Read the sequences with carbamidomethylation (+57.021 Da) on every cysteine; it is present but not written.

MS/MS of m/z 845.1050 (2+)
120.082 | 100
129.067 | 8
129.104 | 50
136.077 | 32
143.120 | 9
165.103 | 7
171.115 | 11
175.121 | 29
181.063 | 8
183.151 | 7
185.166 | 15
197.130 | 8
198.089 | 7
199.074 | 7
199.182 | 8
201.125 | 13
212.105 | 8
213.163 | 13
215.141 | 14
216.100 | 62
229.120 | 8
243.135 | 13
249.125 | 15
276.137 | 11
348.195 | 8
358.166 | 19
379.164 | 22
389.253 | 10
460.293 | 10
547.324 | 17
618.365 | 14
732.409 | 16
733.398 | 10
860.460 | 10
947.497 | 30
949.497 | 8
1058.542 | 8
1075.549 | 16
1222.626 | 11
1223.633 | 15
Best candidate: no confident match
Measured neutral mass: 1688.195 Da

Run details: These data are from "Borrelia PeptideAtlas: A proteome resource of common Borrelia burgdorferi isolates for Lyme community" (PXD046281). Sample organism: Borreliella burgdorferi. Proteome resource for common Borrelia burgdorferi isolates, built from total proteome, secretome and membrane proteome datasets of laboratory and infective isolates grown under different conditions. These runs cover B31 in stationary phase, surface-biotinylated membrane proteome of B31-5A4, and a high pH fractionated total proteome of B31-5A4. Sample conditions: strain: B31; time: stationary phase; method: Q Exactive.